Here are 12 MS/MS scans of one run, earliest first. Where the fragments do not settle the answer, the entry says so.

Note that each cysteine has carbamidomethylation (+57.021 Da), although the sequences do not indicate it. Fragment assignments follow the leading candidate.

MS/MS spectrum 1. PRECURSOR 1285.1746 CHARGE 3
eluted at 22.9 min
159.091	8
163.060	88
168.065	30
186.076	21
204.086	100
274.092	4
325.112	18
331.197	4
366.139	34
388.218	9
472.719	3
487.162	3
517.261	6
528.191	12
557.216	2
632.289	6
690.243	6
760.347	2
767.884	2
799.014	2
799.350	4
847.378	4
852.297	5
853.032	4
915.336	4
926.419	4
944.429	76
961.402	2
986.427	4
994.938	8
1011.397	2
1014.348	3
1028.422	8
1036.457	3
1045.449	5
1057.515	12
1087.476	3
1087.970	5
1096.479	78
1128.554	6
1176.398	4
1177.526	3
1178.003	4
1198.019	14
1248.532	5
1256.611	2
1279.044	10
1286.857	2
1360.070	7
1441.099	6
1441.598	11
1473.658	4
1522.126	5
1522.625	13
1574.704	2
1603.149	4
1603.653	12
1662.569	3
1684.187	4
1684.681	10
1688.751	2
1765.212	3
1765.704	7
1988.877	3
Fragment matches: imm. W (159.091) | HexNAc-2H2O oxonium (168.065) | HexNAc-H2O oxonium (186.076) | HexNAc oxonium (204.086) | y(3) (331.197) | HexHexNAc oxonium (366.139) | y(4) (388.218) | y(9)++ (472.719) | y(5) (517.261) | Hex2HexNAc oxonium (528.191) | int PSQDE (557.216) | y(6) (632.289) | y(7) (760.347) | Y2+++ (799.014) | Y2+++ isotope (799.350) | y(8) (847.378) | Y3+++ (853.032) | b(8)-NH3 (915.336) | y(9)-H2O (926.419) | y(9) (944.429) | Y0++ (994.938) | b(9)-NH3 (1028.422) | b(9) (1045.449) | y(10) (1057.515) | Y1++ (1096.479) | y(11) (1128.554) | Y2++ (1198.019) | y(12) (1256.611) | Y3++ (1279.044) | Y4++ (1360.070) | Y5++ (1441.099) | Y5++ isotope (1441.598) | y(14) (1473.658) | y(15) (1574.704) | y(16) (1688.751) | Y0 (1988.877)
Top candidate: WNNTGCQALPSQDEGPSK carrying about 1865 Da of N-glycan of unsettled composition
Reliability: 90%

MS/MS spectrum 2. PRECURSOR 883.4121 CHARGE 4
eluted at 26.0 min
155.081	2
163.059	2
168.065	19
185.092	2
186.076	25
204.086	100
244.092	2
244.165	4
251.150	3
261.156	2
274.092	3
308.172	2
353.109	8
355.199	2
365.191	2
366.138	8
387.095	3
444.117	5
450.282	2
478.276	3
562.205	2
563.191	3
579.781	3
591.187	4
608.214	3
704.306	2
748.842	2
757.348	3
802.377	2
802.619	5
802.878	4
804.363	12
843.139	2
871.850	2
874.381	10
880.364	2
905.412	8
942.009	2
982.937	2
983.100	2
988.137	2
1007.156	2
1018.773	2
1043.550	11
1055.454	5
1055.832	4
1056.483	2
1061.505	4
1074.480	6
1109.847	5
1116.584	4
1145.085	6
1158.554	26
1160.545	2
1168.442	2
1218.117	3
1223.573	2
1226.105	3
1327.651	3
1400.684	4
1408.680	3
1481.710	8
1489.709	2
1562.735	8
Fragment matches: int GP (155.081) | HexNAc-2H2O oxonium (168.065) | HexNAc-H2O oxonium (186.076) | HexNAc oxonium (204.086) | y(2) (244.165) | b(2) (251.150) | b(5)++ (308.172) | b(6)++ (365.191) | HexHexNAc oxonium (366.138) | a(4) (450.282) | b(4) (478.276) | Y0++ (942.009) | Y1++ (1043.550) | Y1+Fuc++ (1116.584) | Y2++ (1145.085) | Y2+Fuc++ (1218.117) | Y3++ (1226.105)
Top candidate: LHINHNN(HexNAc5Hex3Fuc1)LTESVGPLPK
Reliability: 90%
Elemental formula: C147H240N30O69; Order not shown by the fragments: L1-H2, I3-N4, N7-L15, P16-K17

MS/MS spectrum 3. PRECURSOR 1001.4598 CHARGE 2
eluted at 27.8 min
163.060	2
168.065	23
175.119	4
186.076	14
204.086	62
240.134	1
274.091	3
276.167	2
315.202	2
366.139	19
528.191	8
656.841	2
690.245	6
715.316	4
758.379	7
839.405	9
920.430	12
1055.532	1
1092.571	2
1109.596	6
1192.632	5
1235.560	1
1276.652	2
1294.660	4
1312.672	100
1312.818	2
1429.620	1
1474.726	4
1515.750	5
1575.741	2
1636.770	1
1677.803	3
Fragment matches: HexNAc-2H2O oxonium (168.065) | y(1) (175.119) | HexNAc-H2O oxonium (186.076) | HexNAc oxonium (204.086) | b(3)-H2O (240.134) | y(2) (276.167) | HexHexNAc oxonium (366.139) | Hex2HexNAc oxonium (528.191) | Y1++ (656.841) | Y2++ (758.379) | Y3++ (839.405) | Y4++ (920.430) | Y0 (1109.596) | Y1 (1312.672) | Y2 (1515.750) | Y3 (1677.803)
Top candidate: GSLSYLN(HexNAc2Hex3)VTR
Reliability: 90%
Elemental formula: C82H136N16O41; Order not shown by the fragments: G1-V8

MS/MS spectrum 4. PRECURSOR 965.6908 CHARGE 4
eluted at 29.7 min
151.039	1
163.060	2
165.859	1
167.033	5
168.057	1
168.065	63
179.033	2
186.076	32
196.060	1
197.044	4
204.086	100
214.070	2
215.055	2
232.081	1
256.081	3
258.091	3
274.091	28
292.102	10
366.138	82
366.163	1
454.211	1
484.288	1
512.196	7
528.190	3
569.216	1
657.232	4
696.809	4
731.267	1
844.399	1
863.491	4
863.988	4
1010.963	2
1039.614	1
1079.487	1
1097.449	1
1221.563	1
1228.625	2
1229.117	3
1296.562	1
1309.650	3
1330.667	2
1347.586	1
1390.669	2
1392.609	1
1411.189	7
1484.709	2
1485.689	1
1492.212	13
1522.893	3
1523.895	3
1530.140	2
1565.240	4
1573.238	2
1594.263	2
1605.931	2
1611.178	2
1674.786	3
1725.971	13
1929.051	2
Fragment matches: nothing assigned
Top candidate: unknown

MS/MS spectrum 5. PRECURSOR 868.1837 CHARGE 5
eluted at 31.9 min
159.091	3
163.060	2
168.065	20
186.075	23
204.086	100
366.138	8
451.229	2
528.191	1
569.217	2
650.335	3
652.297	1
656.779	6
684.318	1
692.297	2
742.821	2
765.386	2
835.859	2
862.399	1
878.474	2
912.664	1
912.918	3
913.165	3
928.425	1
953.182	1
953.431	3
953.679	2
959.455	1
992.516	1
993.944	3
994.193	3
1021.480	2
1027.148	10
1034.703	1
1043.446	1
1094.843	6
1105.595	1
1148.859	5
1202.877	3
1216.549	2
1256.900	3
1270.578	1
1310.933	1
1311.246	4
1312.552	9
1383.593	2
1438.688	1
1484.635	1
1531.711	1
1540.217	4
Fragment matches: imm. W (159.091) | HexNAc-2H2O oxonium (168.065) | HexNAc-H2O oxonium (186.075) | HexNAc oxonium (204.086) | HexHexNAc oxonium (366.138) | b(4) (451.229) | Hex2HexNAc oxonium (528.191) | y(6) (650.335) | b(7) (652.297) | y(12)++ (656.779) | y(13)++ (692.297) | y(14)++ (742.821) | b(8) (765.386) | y(15)++ (835.859) | b(9) (878.474) | y(8) (928.425) | Y0+++ (959.455) | b(10) (992.516) | Y1+++ (1027.148) | y(9) (1043.446) | Y2+++ (1094.843) | b(11) (1105.595) | Y3+++ (1148.859) | Y4+++ (1202.877) | Y5+++ (1256.900) | y(12) (1312.552) | y(13) (1383.593) | Y0++ (1438.688) | y(14) (1484.635) | Y1++ (1540.217)
Top candidate: AEIHGGSLIN(HexNAc4Hex4)LTWTAPGDDYDHGTAHK
Reliability: 90%
Elemental formula: C182H278N40O82; Order not shown by the fragments: A1-H4, G5-S7, P16-D18, Y20-D21, H22-K27

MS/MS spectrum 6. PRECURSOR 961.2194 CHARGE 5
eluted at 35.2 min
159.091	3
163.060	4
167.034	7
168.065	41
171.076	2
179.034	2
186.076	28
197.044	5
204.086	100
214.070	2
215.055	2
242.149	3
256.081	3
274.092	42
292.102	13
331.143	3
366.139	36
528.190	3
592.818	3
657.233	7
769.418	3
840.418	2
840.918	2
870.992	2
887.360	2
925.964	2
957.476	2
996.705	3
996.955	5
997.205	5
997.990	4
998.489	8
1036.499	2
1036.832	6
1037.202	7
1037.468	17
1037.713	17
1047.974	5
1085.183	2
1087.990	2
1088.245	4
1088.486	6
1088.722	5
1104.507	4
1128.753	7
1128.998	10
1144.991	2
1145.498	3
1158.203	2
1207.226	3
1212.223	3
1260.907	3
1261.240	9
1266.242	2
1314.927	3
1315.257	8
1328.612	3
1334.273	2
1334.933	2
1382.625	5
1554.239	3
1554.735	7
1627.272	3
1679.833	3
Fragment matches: nothing assigned
Top candidate: unknown

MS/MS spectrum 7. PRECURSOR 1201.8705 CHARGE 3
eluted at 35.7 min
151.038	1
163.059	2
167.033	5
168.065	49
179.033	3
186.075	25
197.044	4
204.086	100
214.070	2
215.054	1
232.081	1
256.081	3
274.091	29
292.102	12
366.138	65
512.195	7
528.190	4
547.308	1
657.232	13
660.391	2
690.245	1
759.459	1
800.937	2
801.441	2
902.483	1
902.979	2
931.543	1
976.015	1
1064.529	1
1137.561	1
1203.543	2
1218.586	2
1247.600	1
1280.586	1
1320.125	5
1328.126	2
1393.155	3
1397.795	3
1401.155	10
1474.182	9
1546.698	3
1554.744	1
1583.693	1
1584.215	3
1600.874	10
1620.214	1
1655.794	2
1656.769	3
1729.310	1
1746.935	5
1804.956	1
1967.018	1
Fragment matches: HexNAc-2H2O oxonium (168.065) | HexNAc-H2O oxonium (186.075) | HexNAc oxonium (204.086) | NeuAc-H2O oxonium (274.091) | NeuAc oxonium (292.102) | HexHexNAc oxonium (366.138) | HexHexNAcFuc oxonium (512.195) | Hex2HexNAc oxonium (528.190) | y(5) (547.308) | HexHexNAcNeuAc oxonium (657.232) | y(6) (660.391) | y(7) (759.459) | Y1++ (800.937) | Y1++ isotope (801.441) | Y2++ (902.483) | Y2++ isotope (902.979) | y(9) (931.543) | Y4++ (1064.529) | Y0 (1397.795) | Y1 (1600.874) | Y1+Fuc (1746.935)
Top candidate: VPGNVTAVLGETLK plus an N-glycan near 2206 Da; its composition is open
Reliability: 90%

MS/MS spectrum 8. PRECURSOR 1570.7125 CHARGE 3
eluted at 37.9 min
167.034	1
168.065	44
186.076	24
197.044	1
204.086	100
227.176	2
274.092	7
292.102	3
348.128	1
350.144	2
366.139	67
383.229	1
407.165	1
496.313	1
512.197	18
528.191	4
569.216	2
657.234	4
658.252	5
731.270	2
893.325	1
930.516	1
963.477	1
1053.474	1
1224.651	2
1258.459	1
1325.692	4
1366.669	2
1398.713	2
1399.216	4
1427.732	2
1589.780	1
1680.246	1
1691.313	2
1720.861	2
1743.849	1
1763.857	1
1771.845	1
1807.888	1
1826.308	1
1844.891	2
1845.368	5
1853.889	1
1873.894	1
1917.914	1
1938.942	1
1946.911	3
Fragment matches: nothing assigned
Top candidate: not identified

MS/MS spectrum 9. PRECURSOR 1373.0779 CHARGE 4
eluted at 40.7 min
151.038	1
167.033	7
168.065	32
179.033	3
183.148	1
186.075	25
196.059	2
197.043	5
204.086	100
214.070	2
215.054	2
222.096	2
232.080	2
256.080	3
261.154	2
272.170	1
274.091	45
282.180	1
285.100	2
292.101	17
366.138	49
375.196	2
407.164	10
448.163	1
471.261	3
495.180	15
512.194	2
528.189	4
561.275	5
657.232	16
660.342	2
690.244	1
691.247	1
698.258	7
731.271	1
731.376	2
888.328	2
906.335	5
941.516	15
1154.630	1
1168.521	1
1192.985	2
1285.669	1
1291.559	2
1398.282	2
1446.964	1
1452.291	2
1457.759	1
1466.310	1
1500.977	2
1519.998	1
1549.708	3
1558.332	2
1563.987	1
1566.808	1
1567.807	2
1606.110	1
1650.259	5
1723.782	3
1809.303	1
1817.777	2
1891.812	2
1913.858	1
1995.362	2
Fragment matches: HexNAc-2H2O oxonium (168.065) | HexNAc-H2O oxonium (186.075) | HexNAc oxonium (204.086) | y(3) (261.154) | NeuAc-H2O oxonium (274.091) | int PIA (282.180) | b(2) (285.100) | NeuAc oxonium (292.101) | HexHexNAc oxonium (366.138) | y(4) (375.196) | b(3) (448.163) | y(9)++ (471.261) | HexHexNAcFuc oxonium (512.194) | Hex2HexNAc oxonium (528.189) | y(5) (561.275) | HexHexNAcNeuAc oxonium (657.232) | y(6) (660.342) | b(5) (691.247) | y(7) (731.376) | b(7)-H2O (888.328) | b(7) (906.335) | y(9) (941.516) | y(11) (1154.630) | y(12) (1285.669) | y(14) (1457.759) | Y1++ (1650.259) | Y4++ (1913.858)
Top candidate: M(ox)HYDQSQPPYYN(HexNAc5Hex4Fuc1NeuAc2)VTAMNVPIAVWNGGK with an M+1 precursor
Reliability: 90%
Elemental formula: C231H351N43O106S2; Order not shown by the fragments: M1-H2, D4-Q5, S6-Q7, P8-V13, T14-A15, N17-V18, P19-I20, G25-K27

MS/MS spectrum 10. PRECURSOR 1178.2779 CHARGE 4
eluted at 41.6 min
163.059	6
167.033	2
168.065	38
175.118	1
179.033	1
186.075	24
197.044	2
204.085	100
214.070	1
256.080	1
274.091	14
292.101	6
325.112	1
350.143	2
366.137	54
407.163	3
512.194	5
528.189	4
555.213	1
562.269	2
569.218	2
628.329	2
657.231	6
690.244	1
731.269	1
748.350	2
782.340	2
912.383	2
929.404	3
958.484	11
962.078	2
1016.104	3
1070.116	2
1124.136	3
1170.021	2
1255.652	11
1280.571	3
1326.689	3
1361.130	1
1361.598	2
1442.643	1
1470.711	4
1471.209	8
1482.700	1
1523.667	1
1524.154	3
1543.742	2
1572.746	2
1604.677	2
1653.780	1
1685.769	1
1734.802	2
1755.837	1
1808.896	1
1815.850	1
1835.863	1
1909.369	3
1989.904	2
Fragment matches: HexNAc-2H2O oxonium (168.065) | y(1) (175.118) | HexNAc-H2O oxonium (186.075) | HexNAc oxonium (204.085) | HexHexNAc oxonium (366.137) | HexHexNAcFuc oxonium (512.194) | Hex2HexNAc oxonium (528.189) | b(5) (555.213) | y(5) (562.269) | y(11)++ (628.329) | y(6) (748.350) | b(7) (782.340) | b(8)-NH3 (912.383) | b(8) (929.404) | y(8) (958.484) | y(11) (1255.652) | y(12) (1326.689) | Y1++ (1470.711) | Y1++ isotope (1471.209) | b(14) (1482.700) | Y1+Fuc++ (1543.742)
Top candidate: NPNNDQVFPNGTLAPSIPIWGGSWR, glycosylated (about 1972 Da of glycan, composition uncertain), taking the precursor as the M+1 isotope peak
Reliability: 90%

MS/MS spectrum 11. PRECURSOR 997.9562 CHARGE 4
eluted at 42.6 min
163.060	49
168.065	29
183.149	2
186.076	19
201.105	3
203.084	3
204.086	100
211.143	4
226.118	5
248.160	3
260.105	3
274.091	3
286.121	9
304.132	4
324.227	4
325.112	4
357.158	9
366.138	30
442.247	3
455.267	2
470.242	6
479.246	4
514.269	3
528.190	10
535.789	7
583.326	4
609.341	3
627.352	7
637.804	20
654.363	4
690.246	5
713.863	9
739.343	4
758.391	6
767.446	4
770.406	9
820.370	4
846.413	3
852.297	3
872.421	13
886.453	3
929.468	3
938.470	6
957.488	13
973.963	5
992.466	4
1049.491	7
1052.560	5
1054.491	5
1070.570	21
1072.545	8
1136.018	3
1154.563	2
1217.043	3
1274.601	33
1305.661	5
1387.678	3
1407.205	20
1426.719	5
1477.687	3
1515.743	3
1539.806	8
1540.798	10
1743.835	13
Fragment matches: nothing assigned
Top candidate: no peptide assigned

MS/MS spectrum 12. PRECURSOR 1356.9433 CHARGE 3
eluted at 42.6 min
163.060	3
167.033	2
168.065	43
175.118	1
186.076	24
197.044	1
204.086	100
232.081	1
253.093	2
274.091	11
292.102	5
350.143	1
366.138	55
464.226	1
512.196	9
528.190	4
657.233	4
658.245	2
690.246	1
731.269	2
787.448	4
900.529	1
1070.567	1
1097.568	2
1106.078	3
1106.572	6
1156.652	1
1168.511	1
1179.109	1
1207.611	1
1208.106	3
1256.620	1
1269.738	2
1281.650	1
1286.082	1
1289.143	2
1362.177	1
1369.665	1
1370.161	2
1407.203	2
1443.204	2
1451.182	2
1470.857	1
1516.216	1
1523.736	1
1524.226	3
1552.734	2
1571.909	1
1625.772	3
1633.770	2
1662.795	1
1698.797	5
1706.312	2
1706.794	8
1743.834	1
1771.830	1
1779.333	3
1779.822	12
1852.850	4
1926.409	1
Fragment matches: HexNAc-2H2O oxonium (168.065) | y(1) (175.118) | HexNAc-H2O oxonium (186.076) | HexNAc oxonium (204.086) | b(2) (253.093) | NeuAc-H2O oxonium (274.091) | NeuAc oxonium (292.102) | HexHexNAc oxonium (366.138) | y(4) (464.226) | HexHexNAcFuc oxonium (512.196) | Hex2HexNAc oxonium (528.190) | HexHexNAcNeuAc oxonium (657.233) | y(7) (787.448) | y(8) (900.529) | Y1++ (1106.078) | Y1++ isotope (1106.572) | y(10) (1156.652) | Y1+Fuc++ (1179.109) | Y2++ (1207.611) | Y2++ isotope (1208.106) | y(11) (1269.738) | Y4++ (1369.665) | Y4++ isotope (1370.161)
Top candidate: DHN(HexNAc4Hex5Fuc1NeuAc1)ATSILQQLPLLSAMR with an M+1 precursor
Reliability: 90%
Elemental formula: C165H275N31O84S; Order not shown by the fragments: D1-H2, N3-I7, P12-L14, S15-M17

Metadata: The protease here was trypsin. Spectra were acquired by HCD fragmentation.